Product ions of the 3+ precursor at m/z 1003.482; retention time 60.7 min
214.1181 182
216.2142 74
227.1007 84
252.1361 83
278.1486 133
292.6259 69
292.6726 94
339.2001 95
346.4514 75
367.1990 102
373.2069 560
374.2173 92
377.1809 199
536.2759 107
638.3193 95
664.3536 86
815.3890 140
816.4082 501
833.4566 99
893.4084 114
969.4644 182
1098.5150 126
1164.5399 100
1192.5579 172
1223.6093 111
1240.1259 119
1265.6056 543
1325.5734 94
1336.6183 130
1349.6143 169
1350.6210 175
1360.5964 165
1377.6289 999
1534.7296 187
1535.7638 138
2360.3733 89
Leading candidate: VNYWPNRFDANPPTAPAQGGFATYPEK (prob. 0.90)
Modifications: none; Molecular formula: C139H194N36O40; Theoretical neutral mass: 3007.4253 Da; Matched intensity: 63%; Backbone bonds with an ion: 10 of 26; Protein match: Catalase (ASPBRDRAFT_35995, A0A1L9UYS1); Position in protein: 409-435; Organism: Aspergillus brasiliensis; Precursor neutral mass: 3007.424 Da; Residues whose order the peaks leave open: V1-N2, P5-D9, A10-N11, P13-A15, P16-Q18, G19-T23, P25-K27
Peak annotations:
m/z 214.12: b2+
m/z 227.10: PE internal
m/z 367.20: PPTA internal
m/z 373.21: y3+
m/z 377.18: b3+
m/z 536.28: y4+
m/z 816.41: y16++
m/z 969.46: y9+
m/z 1192.56: b9+
m/z 1223.61: y23++
m/z 1265.61: y12+
m/z 1360.60: b11-NH3+
m/z 1377.63: b11+
m/z 1534.73: y15+

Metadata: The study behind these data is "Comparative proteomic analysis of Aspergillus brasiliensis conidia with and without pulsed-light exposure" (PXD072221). The sample originates from Aspergillus brasiliensis CBS 101740. Conditions of this sample: strain: CBS 101740; material: conidia; treatment: untreated control; dose: 0 J/cm2. Digestion was done with trypsin. What were the spectra measured on? Q Exactive HF.